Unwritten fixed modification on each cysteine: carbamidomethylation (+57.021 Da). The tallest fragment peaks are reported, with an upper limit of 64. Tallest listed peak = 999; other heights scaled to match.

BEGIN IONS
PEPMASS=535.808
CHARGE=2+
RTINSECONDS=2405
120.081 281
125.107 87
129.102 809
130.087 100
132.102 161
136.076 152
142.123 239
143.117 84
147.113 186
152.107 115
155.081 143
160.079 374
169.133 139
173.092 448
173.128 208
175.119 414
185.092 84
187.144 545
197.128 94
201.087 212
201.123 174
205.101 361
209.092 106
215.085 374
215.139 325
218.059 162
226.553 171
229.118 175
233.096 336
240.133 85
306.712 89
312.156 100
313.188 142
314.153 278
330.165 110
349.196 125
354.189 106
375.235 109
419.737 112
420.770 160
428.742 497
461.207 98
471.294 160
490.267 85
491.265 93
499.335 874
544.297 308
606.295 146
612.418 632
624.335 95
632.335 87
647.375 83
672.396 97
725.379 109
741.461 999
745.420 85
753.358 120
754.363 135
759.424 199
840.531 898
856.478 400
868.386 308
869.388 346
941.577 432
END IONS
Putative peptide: LTPSKPVDTL
ID confidence: very strong, 99%
Competing matches: -
Elemental formula: C48H83N11O16 | From protein: Ion-translocating oxidoreductase complex subunit C (rnfC, H9U9Z4) | Observed mass: 1069.601 Da
Assignments: y1 +L at 132.102, y5 at 544.297, y6 +K at 672.396, y7 +S at 759.424, y8 +P at 856.478, y8++ at 428.742, b2 +LT at 215.139, b8++ at 419.737, y3-H2O at 330.165, b2-H2O at 197.128, a2 at 187.144

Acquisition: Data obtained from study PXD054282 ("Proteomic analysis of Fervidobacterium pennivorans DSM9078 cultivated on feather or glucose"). Species sampled: Fervidobacterium pennivorans DSM 9078. Experimental condition: strain: DSM 9078; genome: CP003260. Peptides were produced with trypsin as the protease. Acquired on Orbitrap Exploris 480.